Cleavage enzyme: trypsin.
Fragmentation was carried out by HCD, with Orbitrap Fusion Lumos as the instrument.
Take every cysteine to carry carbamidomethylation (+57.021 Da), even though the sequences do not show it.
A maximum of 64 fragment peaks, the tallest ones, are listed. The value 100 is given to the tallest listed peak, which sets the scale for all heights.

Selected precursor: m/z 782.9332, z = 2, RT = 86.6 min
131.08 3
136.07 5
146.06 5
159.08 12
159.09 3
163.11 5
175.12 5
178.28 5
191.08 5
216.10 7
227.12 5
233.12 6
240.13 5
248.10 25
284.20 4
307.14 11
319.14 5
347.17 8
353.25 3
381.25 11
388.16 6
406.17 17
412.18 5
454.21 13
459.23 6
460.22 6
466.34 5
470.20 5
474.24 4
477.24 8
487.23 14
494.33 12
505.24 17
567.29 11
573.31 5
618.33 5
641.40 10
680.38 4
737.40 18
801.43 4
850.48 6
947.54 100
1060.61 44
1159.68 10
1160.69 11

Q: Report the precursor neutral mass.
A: (m/z − 1.00728) × 2 = 1563.852 Da.

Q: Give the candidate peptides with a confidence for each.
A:
#1 SAGW[Trp->Kynurenin]VIPIGLLFCK	0.90

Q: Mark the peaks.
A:
mz,ion
307.14,y2
454.21,y3
567.29,y4
680.38,y5
737.40,y6
850.48,y7
947.54,y8
1060.61,y9
1159.68,y10
159.08,b2
216.10,b3
406.17,b4
505.24,b5
618.33,b6
388.16,b4-H2O
487.23,b5-H2O
131.08,a2
477.24,a5
248.10,GW[Trp->Kynurenin] internal
284.20,IGL internal
319.14,AGW[Trp->Kynurenin] internal
347.17,GW[Trp->Kynurenin]V internal
381.25,IPIG internal
494.33,PIGLL internal
641.40,PIGLLF internal
159.09,W immonium
1160.69,y10 M+1

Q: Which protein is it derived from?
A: Serotransferrin (Tf, Q921I1), residues 144 to 157; number of other genes with the same peptide: 1.

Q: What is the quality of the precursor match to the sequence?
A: Computed m/z 782.9314, giving +2.3 ppm error.

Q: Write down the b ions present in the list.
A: b2, b3, b4, b5 and b6.

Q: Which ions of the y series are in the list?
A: y2, y3, y4, y5, y6, y7, y8, y9 and y10.